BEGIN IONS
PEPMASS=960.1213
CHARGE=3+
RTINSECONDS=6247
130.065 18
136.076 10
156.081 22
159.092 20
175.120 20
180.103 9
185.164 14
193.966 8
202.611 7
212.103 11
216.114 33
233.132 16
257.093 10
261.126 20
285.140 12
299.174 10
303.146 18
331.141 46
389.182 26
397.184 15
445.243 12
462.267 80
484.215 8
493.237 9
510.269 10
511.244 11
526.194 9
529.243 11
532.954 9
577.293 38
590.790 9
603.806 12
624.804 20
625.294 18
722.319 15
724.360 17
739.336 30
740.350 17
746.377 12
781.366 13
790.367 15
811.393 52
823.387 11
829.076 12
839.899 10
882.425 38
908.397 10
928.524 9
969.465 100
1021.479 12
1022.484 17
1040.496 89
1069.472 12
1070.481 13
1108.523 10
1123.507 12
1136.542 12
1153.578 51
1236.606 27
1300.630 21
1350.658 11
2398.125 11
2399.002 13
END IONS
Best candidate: (cam)-WSPTGPGTNNPNANLM(ox)LASASFDSTVR 0.70
Ions assigned:
969.465 y9
1040.496 y10
462.267 y4
811.393 y7
1153.578 y11
331.141 b2
882.425 y8
577.293 y5
216.114 a1
1300.630 y12
159.092 imm. W
175.120 y1
261.126 internal-LM(ox)
303.146 a2
1022.484 y10-H2O
740.350 b7
724.360 y6
233.132 internal-LM(ox)-CO
397.184 internal-NPNA
722.319 b7-H2O
1070.481 b10 isotope
1136.542 y11-NH3
1069.472 b10
445.243 y4-NH3
529.243 b4
823.387 b8-H2O
212.103 internal-NP
510.269 internal-PNANL
299.174 internal-ANL
484.215 internal-PGTNN

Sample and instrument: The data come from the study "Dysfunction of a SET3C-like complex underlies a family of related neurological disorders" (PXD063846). Sample source (organism): Mus musculus. Sample conditions: strain: Flp-In T-REx 293; material: cells; genotype: TBLR1 knockout; treatment: bait: wild-type TBLR1-mCherry. Digested with trypsin. Fragmentation = HCD.